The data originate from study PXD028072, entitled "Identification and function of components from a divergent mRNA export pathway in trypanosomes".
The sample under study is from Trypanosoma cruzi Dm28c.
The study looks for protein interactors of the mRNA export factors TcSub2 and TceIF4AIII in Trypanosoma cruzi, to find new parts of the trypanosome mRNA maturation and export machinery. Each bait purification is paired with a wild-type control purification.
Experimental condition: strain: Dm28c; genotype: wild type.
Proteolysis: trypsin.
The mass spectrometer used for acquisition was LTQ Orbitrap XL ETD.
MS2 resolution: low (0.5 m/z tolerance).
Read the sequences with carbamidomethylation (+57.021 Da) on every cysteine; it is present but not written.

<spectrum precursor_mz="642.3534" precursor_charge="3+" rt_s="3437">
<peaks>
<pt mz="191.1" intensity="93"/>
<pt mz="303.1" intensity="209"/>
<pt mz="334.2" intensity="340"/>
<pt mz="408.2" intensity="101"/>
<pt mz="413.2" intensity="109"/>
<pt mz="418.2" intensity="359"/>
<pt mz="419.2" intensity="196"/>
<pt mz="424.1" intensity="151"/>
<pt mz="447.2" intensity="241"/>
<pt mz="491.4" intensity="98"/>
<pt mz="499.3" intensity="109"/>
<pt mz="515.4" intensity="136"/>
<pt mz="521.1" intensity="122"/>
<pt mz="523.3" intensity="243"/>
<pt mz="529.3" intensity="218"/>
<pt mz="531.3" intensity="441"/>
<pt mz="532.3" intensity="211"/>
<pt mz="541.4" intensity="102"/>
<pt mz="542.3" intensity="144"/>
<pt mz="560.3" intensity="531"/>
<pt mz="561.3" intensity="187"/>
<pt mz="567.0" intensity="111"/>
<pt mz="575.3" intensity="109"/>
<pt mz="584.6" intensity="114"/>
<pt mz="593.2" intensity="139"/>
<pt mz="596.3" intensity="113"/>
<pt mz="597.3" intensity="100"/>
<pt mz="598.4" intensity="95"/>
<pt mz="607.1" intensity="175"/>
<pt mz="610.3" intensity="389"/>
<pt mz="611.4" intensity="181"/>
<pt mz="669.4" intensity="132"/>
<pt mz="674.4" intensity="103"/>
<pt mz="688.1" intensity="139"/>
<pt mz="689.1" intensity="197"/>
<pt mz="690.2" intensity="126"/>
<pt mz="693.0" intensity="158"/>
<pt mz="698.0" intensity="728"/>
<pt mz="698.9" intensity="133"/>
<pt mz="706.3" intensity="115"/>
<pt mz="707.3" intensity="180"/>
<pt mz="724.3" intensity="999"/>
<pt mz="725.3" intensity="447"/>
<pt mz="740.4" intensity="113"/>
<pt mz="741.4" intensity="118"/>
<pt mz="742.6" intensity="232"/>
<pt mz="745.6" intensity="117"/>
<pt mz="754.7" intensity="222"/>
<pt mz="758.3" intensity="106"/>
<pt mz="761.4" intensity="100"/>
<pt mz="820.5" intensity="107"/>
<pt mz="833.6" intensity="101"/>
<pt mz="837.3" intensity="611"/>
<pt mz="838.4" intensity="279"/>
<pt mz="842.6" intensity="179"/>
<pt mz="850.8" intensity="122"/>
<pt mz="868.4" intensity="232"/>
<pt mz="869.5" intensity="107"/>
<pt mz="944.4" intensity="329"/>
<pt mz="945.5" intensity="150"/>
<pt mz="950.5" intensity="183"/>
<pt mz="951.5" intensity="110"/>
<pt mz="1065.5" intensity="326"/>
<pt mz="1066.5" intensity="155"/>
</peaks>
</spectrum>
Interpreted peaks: 303.1 -> y(2)+; 418.2 -> y(3)+; 531.3 -> y(4)+; 758.3 -> y(6)+; 944.4 -> y(8)+; 529.3 -> y(9)++; 593.2 -> y(10)++; 693.0 -> y(12)++; 742.6 -> y(13)++; 842.6 -> y(15)++; 541.4 -> b(5)+; 669.4 -> b(6)+; 740.4 -> b(7)+; 868.4 -> b(8)+; 491.4 -> b(9)++; 698.0 -> b(13)++; 523.3 -> b(5)-H2O+; 575.3 -> b(11)-H2O++; 532.3 -> y(4)+ isotope; 869.5 -> b(8)+ isotope; 945.5 -> y(8)+ isotope
Matches: {"LQTVVQAQLGENLLDQR": "99%"}
Formula: C82H141N25O28; Calculated mass: 1924.0378 Da; Mass error: +0.3 ppm; Matched intensity: 34%; Cleavages seen: 11 of 16; Protein match: Uncharacterized protein (TCDM_00045, V5DUI0); Protein positions: 130-146; Measured neutral mass: 1924.038 Da